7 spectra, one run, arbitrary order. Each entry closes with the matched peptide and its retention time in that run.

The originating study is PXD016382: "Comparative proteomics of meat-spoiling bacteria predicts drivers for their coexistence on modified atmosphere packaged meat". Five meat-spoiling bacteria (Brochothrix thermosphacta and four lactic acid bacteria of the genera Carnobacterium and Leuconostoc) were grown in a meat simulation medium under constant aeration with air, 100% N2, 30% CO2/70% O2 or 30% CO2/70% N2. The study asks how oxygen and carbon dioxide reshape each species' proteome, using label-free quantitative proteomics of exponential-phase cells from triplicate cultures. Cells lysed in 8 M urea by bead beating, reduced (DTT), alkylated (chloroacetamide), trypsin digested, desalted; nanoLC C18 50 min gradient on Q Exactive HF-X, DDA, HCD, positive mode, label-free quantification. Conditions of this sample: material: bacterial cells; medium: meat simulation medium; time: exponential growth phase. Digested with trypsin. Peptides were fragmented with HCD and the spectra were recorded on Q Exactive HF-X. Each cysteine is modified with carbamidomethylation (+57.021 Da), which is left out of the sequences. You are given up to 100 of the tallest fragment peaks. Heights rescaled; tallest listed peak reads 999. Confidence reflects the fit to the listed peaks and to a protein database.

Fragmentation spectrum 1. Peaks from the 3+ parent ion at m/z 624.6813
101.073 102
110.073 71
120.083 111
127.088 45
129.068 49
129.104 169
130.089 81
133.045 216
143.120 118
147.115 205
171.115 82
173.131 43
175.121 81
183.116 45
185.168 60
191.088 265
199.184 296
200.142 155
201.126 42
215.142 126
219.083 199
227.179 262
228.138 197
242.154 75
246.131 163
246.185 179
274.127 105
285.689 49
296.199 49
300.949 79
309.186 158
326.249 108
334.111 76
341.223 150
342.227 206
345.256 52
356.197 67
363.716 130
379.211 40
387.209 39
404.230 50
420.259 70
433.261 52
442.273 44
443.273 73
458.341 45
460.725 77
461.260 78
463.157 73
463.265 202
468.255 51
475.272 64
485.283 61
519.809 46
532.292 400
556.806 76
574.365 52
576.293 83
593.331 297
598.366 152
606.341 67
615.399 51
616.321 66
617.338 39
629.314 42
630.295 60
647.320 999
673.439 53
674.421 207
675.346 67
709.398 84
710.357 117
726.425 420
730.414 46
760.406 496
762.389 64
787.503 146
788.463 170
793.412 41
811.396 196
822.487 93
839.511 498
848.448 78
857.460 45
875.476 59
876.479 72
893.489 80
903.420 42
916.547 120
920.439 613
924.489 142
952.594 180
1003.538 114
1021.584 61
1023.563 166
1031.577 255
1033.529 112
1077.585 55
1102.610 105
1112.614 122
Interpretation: KLENIQIICLN[Deamidated]GAQTR (0.99)
Explained peaks: y6 647.320; y8 920.439; b7 839.511; y7 760.406; b6 726.425; y5 532.292; C(cam) immonium 133.045; b8 952.594; b5 598.366; b6^2 363.716; y9 1033.529; Q immonium 101.073; b7-NH3 822.487; b6-NH3 709.398; y1 175.121; y8^2 460.725; b7^2 420.259; int(NIQ) 356.197; y4 475.272; b4 485.283; y6-NH3 630.295; b4-NH3 468.255; y3 404.230; y8-NH3 903.420; y6-H2O 629.314; int(IIC) 387.209
tR = 49.3 min

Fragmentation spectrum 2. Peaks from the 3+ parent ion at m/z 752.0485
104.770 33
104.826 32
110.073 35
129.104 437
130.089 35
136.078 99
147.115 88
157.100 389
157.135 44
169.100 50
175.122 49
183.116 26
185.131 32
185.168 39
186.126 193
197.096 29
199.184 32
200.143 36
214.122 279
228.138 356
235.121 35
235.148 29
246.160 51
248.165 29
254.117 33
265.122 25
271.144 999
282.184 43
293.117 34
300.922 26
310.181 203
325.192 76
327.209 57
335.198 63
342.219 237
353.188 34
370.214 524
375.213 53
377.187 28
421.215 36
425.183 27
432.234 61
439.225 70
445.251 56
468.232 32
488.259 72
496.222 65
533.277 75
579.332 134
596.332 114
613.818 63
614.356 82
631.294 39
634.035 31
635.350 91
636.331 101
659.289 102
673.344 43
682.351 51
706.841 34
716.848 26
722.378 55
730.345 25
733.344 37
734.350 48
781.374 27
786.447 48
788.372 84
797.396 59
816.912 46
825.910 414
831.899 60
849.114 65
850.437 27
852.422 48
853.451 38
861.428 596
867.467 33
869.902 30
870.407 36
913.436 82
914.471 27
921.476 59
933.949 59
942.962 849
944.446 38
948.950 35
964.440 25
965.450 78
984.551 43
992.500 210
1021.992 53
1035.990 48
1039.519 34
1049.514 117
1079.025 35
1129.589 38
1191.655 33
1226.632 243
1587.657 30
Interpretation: [Carbamyl]-LNVYAGTEHPHAAQSPVEYK (0.85)
Explained peaks: b2 271.144; y17^2 942.962; y16^2 861.428; b3 370.214; a1 129.104; y15^2 825.910; b1 157.100; int(NV) 214.122; y11 1226.632; a3 342.219; y2 310.181; int(NV-CO) 186.126; y19^2 1049.514; Y immonium 136.078; y5 635.350; y1 147.115; b4 533.277; y3 439.225; y11^2 613.818; y8 921.476; y14^2 797.396; y17-H2O^2 933.949; y6 722.378; y12^2 682.351; y16-H2O^2 852.422; y15-H2O^2 816.912; y12-H2O^2 673.344; y10 1129.589; y3-H2O 421.215; int(HP) 235.121; y1-NH3 130.089; H immonium 110.073; int(EY) 293.117; b3-NH3 353.188; b2-NH3 254.117; int(NVY) 377.187; int(GTEH) 425.183; y7 850.437; int(EY-CO) 265.122
tR = 42.6 min

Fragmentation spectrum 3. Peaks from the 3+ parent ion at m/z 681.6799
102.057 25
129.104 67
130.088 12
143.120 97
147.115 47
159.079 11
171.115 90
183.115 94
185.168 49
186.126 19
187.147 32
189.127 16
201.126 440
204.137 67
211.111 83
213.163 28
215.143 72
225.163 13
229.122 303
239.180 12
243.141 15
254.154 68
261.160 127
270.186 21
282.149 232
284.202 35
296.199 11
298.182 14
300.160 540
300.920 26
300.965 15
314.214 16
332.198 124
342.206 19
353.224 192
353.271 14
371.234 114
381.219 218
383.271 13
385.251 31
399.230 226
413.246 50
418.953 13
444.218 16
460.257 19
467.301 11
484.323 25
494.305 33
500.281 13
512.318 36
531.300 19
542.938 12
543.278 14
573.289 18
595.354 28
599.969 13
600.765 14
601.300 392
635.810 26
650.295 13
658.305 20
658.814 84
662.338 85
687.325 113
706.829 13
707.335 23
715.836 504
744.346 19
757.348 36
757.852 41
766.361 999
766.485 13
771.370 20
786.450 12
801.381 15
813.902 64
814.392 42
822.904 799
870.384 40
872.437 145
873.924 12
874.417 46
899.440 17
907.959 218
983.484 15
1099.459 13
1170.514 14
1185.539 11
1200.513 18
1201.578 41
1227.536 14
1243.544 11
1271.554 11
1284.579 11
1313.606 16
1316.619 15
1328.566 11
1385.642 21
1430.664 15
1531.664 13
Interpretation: EVAVITGGN[Deamidated]GGGRPDMAQAGGK (0.99)
Explained peaks: y17^2 766.361; y18^2 822.904; b3 300.160; y16^2 715.836; a2 201.126; y13^2 601.300; b2 229.122; b3-H2O 282.149; b4 399.230; y20^2 907.959; b4-H2O 381.219; y19^2 872.437; y3 261.160; y4 332.198; a4 371.234; y15^2 687.325; int(VA-CO) 143.120; int(VA) 171.115; y7 662.338; y14^2 658.814; b2-H2O 211.111; int(IT) 215.143; y1-H2O 129.104; y2 204.137; y18-H2O^2 813.902; int(VI-CO) 185.168; y1 147.115; y9 874.417; y18-NH3^2 814.392; y17-NH3^2 757.852; y17-H2O^2 757.348; b5 512.318; int(AVI) 284.202; b5-H2O 494.305; int(IT-CO) 187.147; int(AVIT) 385.251; int(VI) 213.163; b6-H2O 595.354; a5 484.323; a1 102.057; int(VAV) 270.186; y5 460.257; y2-H2O 186.126; y6 531.300; y20-NH3^2 899.440; int(VIT) 314.214; y16 1430.664; y14 1316.619; int(VAVI) 383.271; y14-NH3^2 650.295; y16-H2O^2 706.829; y1-NH3 130.088; int(TG) 159.079; int(VIT-H2O) 296.199
tR = 37.0 min

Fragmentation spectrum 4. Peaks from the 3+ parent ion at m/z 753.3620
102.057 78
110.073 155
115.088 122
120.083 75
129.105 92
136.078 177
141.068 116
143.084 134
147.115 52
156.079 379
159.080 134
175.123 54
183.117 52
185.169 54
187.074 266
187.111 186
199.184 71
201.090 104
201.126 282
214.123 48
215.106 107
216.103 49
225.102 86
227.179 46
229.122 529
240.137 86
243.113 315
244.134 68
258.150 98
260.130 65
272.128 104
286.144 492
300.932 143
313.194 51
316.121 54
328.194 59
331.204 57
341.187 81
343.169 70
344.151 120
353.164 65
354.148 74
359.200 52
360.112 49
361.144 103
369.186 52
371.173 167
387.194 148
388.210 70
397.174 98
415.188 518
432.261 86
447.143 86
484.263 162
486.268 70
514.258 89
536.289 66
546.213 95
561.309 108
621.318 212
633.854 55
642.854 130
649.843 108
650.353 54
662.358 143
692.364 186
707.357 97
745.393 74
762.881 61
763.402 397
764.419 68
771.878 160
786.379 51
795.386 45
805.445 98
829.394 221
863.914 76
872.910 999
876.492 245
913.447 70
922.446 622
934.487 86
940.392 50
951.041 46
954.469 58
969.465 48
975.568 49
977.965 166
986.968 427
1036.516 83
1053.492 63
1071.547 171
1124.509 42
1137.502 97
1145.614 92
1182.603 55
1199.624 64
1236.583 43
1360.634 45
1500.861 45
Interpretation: ADVEVSDEDVQHELAHLQSH (0.99)
Explained peaks: y15^2 872.910; y16^2 922.446; int(VE) 229.122; b4 415.188; b3 286.144; y17^2 986.968; y1 156.079; y2 243.113; int(VE-CO) 201.126; b2 187.074; y14^2 829.394; y5 621.318; int(VS) 187.111; y6 692.364; y9 1071.547; y3 371.173; y17-H2O^2 977.965; y4 484.263; y13^2 771.878; H immonium 110.073; a4 387.194; a2 159.080; int(DVE) 344.151; y11^2 649.843; int(DV) 215.106; a3 258.150; y7 805.445; b4-H2O 397.174; y12^2 707.357; b5 514.258; y2-H2O 225.102; y8 934.487; int(SDED) 447.143; E immonium 102.057; y3-NH3 354.148; y16-H2O^2 913.447; y3-H2O 353.164; y13-H2O^2 762.881; int(VEV) 328.194; int(DED) 360.112; int(QS) 216.103
tR = 47.4 min

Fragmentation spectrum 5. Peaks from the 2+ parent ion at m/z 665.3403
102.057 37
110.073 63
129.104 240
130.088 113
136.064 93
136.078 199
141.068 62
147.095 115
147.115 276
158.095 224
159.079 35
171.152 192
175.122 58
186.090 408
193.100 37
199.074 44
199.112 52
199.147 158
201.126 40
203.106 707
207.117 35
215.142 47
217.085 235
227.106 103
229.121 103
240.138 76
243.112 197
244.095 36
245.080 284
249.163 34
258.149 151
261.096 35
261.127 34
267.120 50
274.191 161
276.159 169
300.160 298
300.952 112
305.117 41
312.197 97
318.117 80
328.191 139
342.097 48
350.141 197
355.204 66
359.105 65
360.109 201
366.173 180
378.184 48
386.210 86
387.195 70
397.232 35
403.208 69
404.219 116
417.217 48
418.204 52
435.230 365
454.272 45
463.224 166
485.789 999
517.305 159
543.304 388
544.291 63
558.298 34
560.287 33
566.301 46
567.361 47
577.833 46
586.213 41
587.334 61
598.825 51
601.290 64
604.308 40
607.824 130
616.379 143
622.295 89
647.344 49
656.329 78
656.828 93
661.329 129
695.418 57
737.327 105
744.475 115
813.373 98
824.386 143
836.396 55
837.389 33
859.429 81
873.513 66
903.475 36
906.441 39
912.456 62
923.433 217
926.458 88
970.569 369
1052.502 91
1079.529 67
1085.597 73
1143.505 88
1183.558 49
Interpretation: N[Deamidated]EDPEKVIQEK (0.99)
Explained peaks: y8^2 485.789; y9^2 543.304; y8 970.569; b2 245.080; y1 147.115; y1-H2O 129.104; a2 217.085; b3 360.109; y2 276.159; y4 517.305; y2-H2O 258.149; y5 616.379; y10^2 607.824; y3 404.219; y6 744.475; y1-NH3 130.088; b7 813.373; p-NH3^2 656.828; b8 926.458; y3-H2O 386.210; p-H2O^2 656.329; y9 1085.597; y3-NH3 387.195; y7 873.513; int(PEK) 355.204; int(PEKVIQ) 695.418; y10-H2O^2 598.825; b10 1183.558; b3-H2O 342.097; int(PEKVI) 567.361; int(PEKV) 454.272; b5 586.213; E immonium 102.057
tR = 34.7 min

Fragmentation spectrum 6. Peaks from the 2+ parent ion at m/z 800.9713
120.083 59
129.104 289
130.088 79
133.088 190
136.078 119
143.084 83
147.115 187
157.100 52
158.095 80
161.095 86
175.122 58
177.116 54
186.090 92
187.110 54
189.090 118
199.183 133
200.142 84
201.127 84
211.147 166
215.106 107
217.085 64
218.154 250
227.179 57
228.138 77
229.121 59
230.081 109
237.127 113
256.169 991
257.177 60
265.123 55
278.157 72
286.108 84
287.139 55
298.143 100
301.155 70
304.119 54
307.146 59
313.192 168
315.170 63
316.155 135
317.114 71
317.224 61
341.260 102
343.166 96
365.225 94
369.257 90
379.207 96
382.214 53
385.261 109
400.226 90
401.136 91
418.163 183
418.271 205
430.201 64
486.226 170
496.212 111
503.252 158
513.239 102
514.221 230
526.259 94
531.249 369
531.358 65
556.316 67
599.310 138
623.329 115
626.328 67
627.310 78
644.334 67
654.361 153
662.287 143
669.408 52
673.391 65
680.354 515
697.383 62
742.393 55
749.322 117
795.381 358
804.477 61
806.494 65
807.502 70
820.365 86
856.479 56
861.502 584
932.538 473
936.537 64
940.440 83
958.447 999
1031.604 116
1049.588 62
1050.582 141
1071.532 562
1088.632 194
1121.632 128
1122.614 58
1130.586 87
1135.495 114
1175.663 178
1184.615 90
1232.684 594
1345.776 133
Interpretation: AAIIGSGVAGCIITVAK (0.99)
Explained peaks: b3 256.169; y13 1232.684; y8 861.502; y9 932.538; y1-H2O 129.104; y2 218.154; y4 418.271; y11 1088.632; y1 147.115; y12 1175.663; y14 1345.776; y10 1031.604; a4 341.260; b4 369.257; y2-NH3 201.127; y2-H2O 200.142; b2 143.084; y1-NH3 130.088; int(GVA) 228.138; int(GSGV) 301.155; y5 531.358; y14^2 673.391; int(IGSG) 315.170; y7 804.477; y3 317.224; b8 669.408
tR = 54.8 min

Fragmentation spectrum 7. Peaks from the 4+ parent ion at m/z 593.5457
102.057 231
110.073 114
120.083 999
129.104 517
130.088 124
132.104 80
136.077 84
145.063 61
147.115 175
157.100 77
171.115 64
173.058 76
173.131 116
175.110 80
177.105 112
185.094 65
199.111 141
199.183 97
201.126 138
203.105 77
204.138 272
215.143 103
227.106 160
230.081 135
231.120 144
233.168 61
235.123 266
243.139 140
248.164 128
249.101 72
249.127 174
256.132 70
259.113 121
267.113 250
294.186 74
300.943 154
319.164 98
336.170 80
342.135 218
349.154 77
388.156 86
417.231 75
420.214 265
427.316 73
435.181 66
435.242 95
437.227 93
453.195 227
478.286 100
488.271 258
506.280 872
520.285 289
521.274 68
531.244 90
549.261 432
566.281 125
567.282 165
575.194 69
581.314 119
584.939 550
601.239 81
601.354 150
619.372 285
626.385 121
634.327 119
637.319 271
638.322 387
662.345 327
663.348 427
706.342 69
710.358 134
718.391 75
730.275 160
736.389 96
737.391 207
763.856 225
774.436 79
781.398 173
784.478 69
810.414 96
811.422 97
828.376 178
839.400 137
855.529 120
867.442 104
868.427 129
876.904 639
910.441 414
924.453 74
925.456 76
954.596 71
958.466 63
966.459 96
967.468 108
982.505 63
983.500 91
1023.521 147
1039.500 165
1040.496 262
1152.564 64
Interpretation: PHTVAIPEDMQELAEEYRDK (0.99)
Explained peaks: b5 506.280; y14^2 876.904; y14^3 584.939; y1-H2O 129.104; y7 910.441; b6 619.372; b2 235.123; b5-H2O 488.271; E immonium 102.057; y12^2 763.856; int(PED) 342.135; y13^2 828.376; y1 147.115; b6-H2O 601.354; y8 1023.521; y6 839.400; y5 710.358; y1-NH3 130.088; y4 581.314; H immonium 110.073; a5 478.286; b4 435.242; Y immonium 136.077; int(PEDMQ) 601.239; b3 336.170; b4-H2O 417.231; y11^2 706.342; y9 1152.564
tR = 51.3 min